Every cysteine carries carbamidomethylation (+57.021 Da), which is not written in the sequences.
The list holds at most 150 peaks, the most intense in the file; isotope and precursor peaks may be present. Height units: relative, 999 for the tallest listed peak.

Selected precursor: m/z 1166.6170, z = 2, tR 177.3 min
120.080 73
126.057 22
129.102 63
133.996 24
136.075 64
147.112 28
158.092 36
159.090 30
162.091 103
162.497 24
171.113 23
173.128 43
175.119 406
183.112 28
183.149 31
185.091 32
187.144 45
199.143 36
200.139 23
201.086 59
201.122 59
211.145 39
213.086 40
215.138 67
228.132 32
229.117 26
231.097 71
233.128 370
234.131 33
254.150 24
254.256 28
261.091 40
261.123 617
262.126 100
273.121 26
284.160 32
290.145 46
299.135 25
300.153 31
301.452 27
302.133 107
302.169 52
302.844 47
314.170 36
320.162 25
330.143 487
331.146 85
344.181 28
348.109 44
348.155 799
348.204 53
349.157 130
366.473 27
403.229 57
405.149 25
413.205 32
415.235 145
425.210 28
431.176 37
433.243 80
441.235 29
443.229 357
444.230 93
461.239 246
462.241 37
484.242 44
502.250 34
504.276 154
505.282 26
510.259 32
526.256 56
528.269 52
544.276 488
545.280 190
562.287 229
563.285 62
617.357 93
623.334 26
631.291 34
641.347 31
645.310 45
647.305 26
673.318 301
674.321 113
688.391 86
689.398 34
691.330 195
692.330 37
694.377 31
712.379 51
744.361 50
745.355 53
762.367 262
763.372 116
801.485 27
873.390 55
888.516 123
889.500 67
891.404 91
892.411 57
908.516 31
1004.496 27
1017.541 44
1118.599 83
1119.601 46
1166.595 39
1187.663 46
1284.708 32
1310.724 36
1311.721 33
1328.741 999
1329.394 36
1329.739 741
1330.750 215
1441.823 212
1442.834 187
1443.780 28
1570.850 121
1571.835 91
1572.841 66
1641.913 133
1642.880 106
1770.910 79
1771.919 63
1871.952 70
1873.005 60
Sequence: (+26.02)-YASLTEAELPLTESLALTIDR
Estimated confidence: 0.90
Not ruled out: none
Modified residues: an acetaldehyde adduct on the N-terminus | Error: -0.6 ppm | Intensity explained: 82% | Backbone bonds with an ion: 18 of 20 | From protein: 2,3-bisphosphoglycerate-dependent phosphoglycerate mutase (gpmA, B4EST0) | Location: 140-160 | Species: Proteus mirabilis | Order not shown by the fragments: Y1-A2, P10-L11
Peak identities:
y12: 1328.741
b3: 348.155
y12 M+1: 1329.739
b2: 261.123
b5-18: 544.276
b3-18: 330.143
y1: 175.119
a2: 233.128
b4-18: 443.229
b6-18: 673.318
b7: 762.367
b4: 461.239
b5: 562.287
y12 M+2: 1330.750
y13: 1441.823
b6: 691.330
b5-18 M+1: 545.280
y13 M+1: 1442.834
y4: 504.276
y15: 1641.913
b3 M+1: 349.157
y8: 888.516
y14: 1570.850
b7 M+1: 763.372
b6-18 M+1: 674.321
int TEA: 302.133
a1: 162.091
b2 M+1: 262.126
b4-18 M+1: 444.230
y5: 617.357
b8: 891.404
y6: 688.391
b3-18 M+1: 331.146
y10: 1118.599
a4: 433.243
int TE: 231.097
int LT: 215.138
Y immonium: 136.075
int SL: 201.122
int EA: 201.086
y3: 403.229
b8 M+1: 892.411
b8-18: 873.390
int SLT: 302.169
int PLTES: 528.269
b7-18: 744.361
y2: 290.145
y10 M+1: 1119.601
int LT-28: 187.144
y9: 1017.541
int SL-28: 173.128
int TE-18: 213.086
int LP: 211.145
int TEAE: 431.176
b4 M+1: 462.241
b6 M+1: 692.330
y12-18: 1310.724
int AEL: 314.170
y1-17: 158.092
y6 M+1: 689.398
y12-18 M+1: 1311.721
a2 M+1: 234.131
int SLT-18: 284.160
int PLTESL: 641.347
int LP-28: 183.149
int PLTE: 441.235
int SL-18: 183.112
int LTE: 344.181
y7: 801.485
b9: 1004.496
int ID: 229.117
y4 M+1: 505.282
y2-17: 273.121
a3: 320.162

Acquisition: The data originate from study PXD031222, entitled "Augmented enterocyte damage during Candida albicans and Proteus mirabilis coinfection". Species in the dataset: Candida albicans and Proteus mirabilis HI4320. Conditions of this sample: strain: HI4320; medium: KBM cell culture medium; treatment: none (unconditioned medium); time: 5 h. Peptides were generated by digestion with trypsin. Instrument | Q Exactive HF.